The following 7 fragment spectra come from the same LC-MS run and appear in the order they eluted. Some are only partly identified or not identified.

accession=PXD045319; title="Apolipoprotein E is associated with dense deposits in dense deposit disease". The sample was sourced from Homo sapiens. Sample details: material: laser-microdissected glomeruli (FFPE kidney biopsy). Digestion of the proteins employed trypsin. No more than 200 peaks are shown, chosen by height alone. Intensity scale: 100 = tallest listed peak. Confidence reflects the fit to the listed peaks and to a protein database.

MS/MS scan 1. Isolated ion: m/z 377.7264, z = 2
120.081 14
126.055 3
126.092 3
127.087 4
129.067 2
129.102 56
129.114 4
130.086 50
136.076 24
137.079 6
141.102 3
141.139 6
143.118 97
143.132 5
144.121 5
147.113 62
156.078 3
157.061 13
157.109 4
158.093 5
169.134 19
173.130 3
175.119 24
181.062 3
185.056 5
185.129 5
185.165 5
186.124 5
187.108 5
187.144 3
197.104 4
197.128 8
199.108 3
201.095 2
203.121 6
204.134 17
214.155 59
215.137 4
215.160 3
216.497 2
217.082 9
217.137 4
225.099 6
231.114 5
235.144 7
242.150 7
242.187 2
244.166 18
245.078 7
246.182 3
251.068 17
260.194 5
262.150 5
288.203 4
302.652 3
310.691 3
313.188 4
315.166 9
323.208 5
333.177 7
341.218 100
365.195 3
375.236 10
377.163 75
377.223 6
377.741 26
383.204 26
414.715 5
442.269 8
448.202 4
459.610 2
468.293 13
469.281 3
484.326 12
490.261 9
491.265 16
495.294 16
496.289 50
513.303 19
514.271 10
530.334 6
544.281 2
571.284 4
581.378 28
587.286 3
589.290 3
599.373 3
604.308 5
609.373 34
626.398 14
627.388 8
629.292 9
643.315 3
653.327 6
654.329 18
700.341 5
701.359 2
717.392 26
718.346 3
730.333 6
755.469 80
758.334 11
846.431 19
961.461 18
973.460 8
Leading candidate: (+57.02)-ALATPPK
ID confidence: 0.90
Explained peaks: y3 = 341.22 | y1 = 147.11 | a2 = 214.16 | y1-H2O = 129.10 | y1-NH3 = 130.09 | y6-NH3 = 609.37 | y5 = 513.30 | y2 = 244.17 | y5-H2O = 495.29 | y6 = 626.40 | y4 = 442.27 | b2 = 242.15 | y3-H2O = 323.21 | b3 = 313.19 | a2 isotope = 215.16 | b1 = 129.07

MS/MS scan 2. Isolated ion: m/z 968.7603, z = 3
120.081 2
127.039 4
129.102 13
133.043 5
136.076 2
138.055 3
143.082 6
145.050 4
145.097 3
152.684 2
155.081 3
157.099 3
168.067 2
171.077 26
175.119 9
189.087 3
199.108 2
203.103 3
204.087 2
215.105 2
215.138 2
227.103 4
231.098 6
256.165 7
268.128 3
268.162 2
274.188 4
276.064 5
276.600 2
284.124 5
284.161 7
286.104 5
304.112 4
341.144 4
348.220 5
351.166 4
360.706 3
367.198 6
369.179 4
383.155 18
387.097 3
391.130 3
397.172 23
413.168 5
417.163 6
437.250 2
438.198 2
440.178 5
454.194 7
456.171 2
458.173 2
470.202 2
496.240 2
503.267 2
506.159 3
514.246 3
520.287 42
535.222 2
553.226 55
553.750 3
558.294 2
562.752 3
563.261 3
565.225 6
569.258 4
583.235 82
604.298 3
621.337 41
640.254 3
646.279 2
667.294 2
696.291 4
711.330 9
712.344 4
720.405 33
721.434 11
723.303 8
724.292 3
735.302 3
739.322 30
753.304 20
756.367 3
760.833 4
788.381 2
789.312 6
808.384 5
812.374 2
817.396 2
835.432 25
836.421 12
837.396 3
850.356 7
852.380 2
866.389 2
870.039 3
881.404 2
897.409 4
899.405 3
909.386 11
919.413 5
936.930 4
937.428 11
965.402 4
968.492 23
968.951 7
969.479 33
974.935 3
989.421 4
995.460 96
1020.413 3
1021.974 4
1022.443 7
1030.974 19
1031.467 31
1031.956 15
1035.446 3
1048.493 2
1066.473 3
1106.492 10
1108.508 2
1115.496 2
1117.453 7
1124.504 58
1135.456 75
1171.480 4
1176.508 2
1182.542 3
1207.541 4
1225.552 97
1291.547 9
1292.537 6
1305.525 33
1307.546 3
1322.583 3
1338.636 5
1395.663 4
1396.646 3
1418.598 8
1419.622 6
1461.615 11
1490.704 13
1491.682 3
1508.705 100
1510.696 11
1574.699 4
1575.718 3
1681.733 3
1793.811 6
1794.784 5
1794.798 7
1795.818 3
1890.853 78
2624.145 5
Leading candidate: no confident match

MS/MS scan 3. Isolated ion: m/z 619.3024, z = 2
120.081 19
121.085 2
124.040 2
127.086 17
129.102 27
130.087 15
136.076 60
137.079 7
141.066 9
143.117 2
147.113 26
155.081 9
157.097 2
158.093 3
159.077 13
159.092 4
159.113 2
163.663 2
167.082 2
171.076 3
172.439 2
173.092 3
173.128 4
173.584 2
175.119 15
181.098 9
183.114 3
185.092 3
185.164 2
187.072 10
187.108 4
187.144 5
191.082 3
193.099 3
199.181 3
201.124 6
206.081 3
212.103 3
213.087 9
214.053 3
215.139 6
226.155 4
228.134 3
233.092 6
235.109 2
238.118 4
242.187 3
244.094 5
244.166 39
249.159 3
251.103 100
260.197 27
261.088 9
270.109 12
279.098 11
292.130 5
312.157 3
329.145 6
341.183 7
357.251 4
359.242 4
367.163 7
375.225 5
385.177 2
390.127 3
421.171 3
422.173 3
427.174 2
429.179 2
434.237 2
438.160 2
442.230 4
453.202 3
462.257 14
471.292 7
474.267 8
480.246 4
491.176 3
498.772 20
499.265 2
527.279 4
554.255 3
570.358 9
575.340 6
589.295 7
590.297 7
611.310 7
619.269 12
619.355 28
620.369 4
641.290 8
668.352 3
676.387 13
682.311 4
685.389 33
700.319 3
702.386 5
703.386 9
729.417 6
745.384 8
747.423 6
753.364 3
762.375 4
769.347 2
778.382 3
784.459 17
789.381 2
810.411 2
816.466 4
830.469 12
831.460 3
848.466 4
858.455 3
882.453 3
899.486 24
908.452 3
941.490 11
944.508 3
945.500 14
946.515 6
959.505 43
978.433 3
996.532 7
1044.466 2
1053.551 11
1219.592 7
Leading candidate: DYE(-18.01)TATLSDIK
ID confidence: 0.75
Other possibilities: DYET(-18.01)ATLSDIK (prob. 0.10)
The doubt is over which residue is modified.
Explained peaks, assuming the first: a2 = 251.10 | immonium Y = 136.08 | y9 = 959.51 | y1-H2O = 129.10 | y2 = 260.20 | y1 = 147.11 | y1-NH3 = 130.09 | y4 = 462.26 | y6 = 676.39 | y8-H2O = 830.47 | y9-H2O = 941.49 | b2 = 279.10 | b2-H2O = 261.09 | immonium Y isotope = 137.08 | y5 = 575.34 | y7-H2O = 729.42 | y7 = 747.42 | y3 = 375.23 | y8 = 848.47 | y2-H2O = 242.19 | b3 = 390.13 | b4 = 491.18

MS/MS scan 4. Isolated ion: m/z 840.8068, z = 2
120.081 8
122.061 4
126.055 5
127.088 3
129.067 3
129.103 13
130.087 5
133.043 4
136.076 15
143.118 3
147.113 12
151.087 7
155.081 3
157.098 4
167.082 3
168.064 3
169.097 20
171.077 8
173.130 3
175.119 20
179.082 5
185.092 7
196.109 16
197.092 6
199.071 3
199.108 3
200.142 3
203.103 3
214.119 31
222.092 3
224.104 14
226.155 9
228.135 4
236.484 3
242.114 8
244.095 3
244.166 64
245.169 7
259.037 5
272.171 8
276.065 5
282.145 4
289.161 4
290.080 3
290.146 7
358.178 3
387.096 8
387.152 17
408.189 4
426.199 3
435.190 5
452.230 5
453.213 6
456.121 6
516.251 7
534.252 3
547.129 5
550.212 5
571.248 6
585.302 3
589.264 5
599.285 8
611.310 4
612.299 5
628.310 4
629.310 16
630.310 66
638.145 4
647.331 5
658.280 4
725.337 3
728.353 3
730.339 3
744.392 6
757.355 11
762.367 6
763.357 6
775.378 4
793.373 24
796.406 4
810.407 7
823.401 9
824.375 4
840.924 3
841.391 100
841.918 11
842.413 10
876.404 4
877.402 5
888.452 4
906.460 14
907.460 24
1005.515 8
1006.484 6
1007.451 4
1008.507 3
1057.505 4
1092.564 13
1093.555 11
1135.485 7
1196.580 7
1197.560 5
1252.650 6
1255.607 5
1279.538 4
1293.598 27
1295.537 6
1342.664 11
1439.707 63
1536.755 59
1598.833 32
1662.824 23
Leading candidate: C(+39.99)DQC(+57.02)EENYFYNR
ID confidence: 0.40
Explained peaks: y1 = 175.12 | immonium Y = 136.08 | y4 = 599.29 | b3 = 387.10 | immonium F = 120.08 | y5 = 762.37 | b2 = 259.04 | b4 = 547.13 | y3 = 452.23 | immonium C(cam) = 133.04 | y6 = 876.40 | y2 = 289.16

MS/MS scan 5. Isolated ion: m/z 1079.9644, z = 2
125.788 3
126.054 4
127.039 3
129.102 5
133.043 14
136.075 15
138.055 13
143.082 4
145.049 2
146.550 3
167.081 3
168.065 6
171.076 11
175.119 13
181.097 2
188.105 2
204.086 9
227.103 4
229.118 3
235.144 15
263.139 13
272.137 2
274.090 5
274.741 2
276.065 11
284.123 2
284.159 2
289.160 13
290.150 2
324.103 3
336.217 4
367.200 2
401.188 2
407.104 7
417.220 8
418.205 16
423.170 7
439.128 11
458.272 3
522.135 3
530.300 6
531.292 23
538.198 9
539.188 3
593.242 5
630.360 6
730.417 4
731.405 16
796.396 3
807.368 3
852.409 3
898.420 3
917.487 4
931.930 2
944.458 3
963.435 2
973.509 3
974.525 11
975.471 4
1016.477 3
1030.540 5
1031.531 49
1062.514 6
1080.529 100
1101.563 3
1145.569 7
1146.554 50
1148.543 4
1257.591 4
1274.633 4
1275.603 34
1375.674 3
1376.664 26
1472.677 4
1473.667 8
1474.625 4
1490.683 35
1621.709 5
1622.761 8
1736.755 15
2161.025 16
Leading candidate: VYC(+57.02)DMNTEN(+0.98)GGWTVIQ(+0.98)NR
ID confidence: 0.85
Other possibilities: VYC(+57.02)DMNTEN(+0.98)GGWTVIQN(+0.98)R (prob. 0.15)
The doubt is over which residue is modified.
Explained peaks, assuming the first: y10 = 1146.55 | y9 = 1031.53 | y13 = 1490.68 | y11 = 1275.60 | y12 = 1376.66 | y4 = 531.29 | y6 = 731.41 | y3 = 418.21 | immonium Y = 136.08 | y15 = 1736.76 | a2 = 235.14 | immonium C(cam) = 133.04 | b2 = 263.14 | y2 = 289.16 | y1 = 175.12 | int YC(+57.02)D = 439.13 | int C(+57.02)D = 276.07 | b4 = 538.20 | y13-NH3 = 1473.67 | b3 = 423.17 | int C(+57.02)DM = 407.10 | y5 = 630.36 | y14 = 1621.71 | y13-H2O = 1472.68 | y11-H2O = 1257.59 | y7 = 917.49 | int YC(+57.02) = 324.10 | y2-NH3 = 272.14

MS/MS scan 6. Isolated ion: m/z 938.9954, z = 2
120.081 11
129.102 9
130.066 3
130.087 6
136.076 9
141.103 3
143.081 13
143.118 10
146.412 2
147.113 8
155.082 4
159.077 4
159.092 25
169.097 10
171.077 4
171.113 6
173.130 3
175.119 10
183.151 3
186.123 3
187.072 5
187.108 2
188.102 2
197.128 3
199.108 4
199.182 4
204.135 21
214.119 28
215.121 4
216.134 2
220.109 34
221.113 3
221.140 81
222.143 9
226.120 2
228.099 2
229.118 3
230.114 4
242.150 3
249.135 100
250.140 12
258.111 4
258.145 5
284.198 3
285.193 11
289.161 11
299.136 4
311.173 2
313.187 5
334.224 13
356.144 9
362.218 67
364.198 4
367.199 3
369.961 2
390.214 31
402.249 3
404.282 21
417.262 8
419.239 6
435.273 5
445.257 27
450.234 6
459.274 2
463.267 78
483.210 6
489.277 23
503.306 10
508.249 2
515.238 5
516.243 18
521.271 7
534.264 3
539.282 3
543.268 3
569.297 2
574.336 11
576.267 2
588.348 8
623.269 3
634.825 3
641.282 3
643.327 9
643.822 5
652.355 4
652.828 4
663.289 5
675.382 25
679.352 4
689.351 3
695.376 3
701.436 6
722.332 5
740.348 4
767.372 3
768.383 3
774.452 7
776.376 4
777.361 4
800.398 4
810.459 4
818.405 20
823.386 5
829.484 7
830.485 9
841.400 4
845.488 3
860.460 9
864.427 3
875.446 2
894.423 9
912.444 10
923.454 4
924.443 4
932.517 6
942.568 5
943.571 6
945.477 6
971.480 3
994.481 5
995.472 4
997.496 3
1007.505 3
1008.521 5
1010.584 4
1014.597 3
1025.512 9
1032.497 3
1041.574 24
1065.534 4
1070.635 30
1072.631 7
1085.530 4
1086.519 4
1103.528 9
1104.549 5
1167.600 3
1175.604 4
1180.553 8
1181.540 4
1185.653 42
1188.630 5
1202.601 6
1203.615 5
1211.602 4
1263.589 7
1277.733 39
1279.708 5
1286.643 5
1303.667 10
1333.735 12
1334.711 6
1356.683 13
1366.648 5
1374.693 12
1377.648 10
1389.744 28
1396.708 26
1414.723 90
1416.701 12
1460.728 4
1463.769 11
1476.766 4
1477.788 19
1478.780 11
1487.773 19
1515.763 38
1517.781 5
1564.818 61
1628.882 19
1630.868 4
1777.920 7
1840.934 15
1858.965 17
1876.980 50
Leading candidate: no confident match

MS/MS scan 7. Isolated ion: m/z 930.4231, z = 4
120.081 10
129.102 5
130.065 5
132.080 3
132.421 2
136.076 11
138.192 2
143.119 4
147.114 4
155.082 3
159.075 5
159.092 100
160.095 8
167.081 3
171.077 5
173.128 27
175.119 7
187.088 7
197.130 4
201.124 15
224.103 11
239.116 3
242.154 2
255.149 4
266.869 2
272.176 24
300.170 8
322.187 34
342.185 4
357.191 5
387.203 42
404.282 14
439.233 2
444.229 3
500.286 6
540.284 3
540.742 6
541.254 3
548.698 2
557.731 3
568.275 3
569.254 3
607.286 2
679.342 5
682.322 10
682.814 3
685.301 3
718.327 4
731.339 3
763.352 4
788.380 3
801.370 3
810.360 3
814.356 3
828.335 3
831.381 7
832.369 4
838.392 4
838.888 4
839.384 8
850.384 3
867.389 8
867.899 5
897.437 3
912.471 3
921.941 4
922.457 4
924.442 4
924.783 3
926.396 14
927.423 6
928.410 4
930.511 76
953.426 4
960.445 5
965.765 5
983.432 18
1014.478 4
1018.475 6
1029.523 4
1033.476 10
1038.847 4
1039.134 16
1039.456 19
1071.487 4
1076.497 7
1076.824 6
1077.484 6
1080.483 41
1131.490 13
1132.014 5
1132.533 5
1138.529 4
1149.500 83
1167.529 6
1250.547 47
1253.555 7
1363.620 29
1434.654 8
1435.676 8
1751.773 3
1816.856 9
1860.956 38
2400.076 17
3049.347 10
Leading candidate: unknown